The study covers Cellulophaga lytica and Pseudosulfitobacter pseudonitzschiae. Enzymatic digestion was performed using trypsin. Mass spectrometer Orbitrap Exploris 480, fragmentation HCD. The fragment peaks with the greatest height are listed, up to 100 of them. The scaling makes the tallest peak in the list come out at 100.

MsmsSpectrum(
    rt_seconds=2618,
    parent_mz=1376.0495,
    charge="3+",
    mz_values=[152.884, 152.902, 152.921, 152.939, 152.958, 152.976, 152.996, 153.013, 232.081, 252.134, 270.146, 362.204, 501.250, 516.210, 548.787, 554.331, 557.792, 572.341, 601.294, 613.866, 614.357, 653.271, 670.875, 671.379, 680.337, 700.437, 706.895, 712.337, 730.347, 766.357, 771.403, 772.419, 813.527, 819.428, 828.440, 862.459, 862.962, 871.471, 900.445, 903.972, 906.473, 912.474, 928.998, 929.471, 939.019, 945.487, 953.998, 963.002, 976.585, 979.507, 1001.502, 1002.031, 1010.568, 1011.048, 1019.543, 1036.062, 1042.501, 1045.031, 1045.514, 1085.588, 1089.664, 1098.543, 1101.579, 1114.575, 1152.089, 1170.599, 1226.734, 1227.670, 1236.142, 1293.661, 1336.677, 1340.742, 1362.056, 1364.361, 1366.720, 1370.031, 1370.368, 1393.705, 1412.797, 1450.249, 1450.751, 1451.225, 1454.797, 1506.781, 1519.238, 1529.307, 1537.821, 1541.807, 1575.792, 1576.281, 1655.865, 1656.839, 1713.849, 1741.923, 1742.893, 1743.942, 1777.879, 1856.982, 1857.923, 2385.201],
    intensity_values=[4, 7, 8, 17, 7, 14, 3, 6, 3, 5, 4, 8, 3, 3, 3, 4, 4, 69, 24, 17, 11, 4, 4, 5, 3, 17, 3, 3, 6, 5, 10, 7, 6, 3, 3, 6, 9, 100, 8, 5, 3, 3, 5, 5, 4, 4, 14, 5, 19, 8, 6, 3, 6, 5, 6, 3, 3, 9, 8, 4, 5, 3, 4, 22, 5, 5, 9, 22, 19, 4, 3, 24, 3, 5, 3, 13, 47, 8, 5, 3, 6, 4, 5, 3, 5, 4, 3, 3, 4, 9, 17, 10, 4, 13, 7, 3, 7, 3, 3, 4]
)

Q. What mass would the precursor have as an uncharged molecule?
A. Computed: 4125.127 Da. Method: (m/z − 1.00728) × 3.

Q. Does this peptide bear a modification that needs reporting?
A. None.

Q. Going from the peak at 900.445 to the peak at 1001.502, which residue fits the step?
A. A gap of 101.057 fits threonine (T), residue mass 101.048.

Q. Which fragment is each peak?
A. y15²⁺ 871.471 | y5 572.341 | precursor-NH3³⁺ 1370.368 | b12 1340.742 | b5 601.294 | b11 1227.670 | b10 1114.575 | y22²⁺ 1236.142 | y8 976.585 | y10²⁺ 613.866 | b15 1655.865 | y6 700.437 | b18-H2O²⁺ 953.998 | precursor-H2O³⁺ 1370.031 | y15 1741.923 | b7 771.403 | y10 1226.734 | y15-NH3²⁺ 862.962 | b29²⁺ isotope 1576.281 | y18²⁺ 1045.031 | b8 900.445 | y3 362.204 | y17²⁺ 979.507 | y25²⁺ 1393.705 | b32²⁺ 1777.879 | y13²⁺ 772.419 | y26²⁺ isotope 1450.751 | y15-H2O²⁺ 862.459 | b9 1001.502 | y7 813.527 | b19²⁺ 1019.543 | b19-NH3²⁺ 1011.048 | y9 1089.664 | internal PAT-H2O 252.134 | b13 1454.797 | y11²⁺ 671.379 | y16²⁺ 928.998 | b18²⁺ 963.002 | b17-NH3²⁺ 903.972 | b28²⁺ 1519.238 | y12 1412.797 | y20²⁺ 1152.089 | b31²⁺ 1713.849 | y5-H2O 554.331 | b12²⁺ 670.875 | y19²⁺ 1101.579 | internal PAT 270.146 | b29²⁺ 1575.792 | b22 2385.201 | b10²⁺ 557.792 | internal PTMADH 653.271 | y27²⁺ 1506.781 | b15²⁺ 828.440 | y16 1856.982 | b14 1541.807 | b10-H2O²⁺ 548.787 | b15-H2O²⁺ 819.428 | b9²⁺ 501.250 | b17²⁺ 912.474 | y24²⁺ 1336.677 | y26²⁺ 1450.249 | y12²⁺ 706.895 | internal PTMAD 516.210

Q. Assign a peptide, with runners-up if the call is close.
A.
1. SLREDGIETILINSNPATIMTDPTMADHIYLKPLNTK	0.99